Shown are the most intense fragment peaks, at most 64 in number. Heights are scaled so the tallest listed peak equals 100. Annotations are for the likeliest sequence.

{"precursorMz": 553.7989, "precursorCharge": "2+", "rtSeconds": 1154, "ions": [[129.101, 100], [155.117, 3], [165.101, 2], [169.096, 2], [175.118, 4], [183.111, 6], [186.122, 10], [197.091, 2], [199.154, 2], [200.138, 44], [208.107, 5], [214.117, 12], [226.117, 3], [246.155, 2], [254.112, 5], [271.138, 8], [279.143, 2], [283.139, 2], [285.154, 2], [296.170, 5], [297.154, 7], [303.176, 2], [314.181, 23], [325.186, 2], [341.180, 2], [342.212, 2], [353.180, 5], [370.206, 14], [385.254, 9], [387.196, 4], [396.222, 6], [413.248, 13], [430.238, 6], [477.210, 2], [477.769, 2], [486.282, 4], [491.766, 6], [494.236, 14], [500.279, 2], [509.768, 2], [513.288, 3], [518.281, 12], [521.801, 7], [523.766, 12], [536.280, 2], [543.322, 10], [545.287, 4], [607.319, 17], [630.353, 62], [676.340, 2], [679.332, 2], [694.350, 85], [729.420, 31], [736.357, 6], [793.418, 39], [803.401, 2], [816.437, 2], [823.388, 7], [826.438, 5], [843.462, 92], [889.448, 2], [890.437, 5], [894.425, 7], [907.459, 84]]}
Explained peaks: 843.462 y8-CH4SO, 694.350 y6, 907.459 y8, 630.353 y6-CH4SO, 200.138 b2, 793.418 y7, 729.420 y7-CH4SO, 314.181 b3, 607.319 y5, 494.236 y4, 413.248 b4, 518.281 y9++, 543.322 y5-CH4SO, 385.254 a4, 297.154 b3-NH3, 521.801 parent-CH4SO++, 430.238 y4-CH4SO, 183.111 b2-NH3, 396.222 b4-NH3, 890.437 y8-NH3, 296.170 b3-H2O, 545.287 parent-NH3++, 486.282 y9-CH4SO++, 175.118 y1, 342.212 int KNV, 477.210 y4-NH3, 246.155 y2, 676.340 y6-H2O, 500.279 b5, 889.448 y8-H2O, 509.768 y9-NH3++
Proposed sequence: AKNVSITM[Oxidation]AR
Posterior probability: 99%
PTMs: oxidation on M8; Error: -7.3 ppm; Cleavages seen: 8 of 9; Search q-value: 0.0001; Species: Flavobacterium johnsoniae; Measured neutral mass: 1105.583 Da
Apparently also in the isolation window: VNASGGQPSYK, charge 2, m/z 554.27; its peaks: 214.117 b2, 285.154 b3, 679.332 y6, 736.357 y7, 823.388 y8, 894.425 y9

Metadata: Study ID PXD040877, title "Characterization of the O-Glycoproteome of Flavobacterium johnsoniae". Organism: Flavobacterium johnsoniae UW101. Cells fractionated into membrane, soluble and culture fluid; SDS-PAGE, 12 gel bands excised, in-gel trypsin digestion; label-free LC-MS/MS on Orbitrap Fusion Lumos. Experimental condition: strain: UW101; material: soluble fraction; extract: SDS-PAGE gel bands, trypsin digest. Enzyme used for proteolysis: trypsin. MS instrument: Orbitrap Fusion Lumos.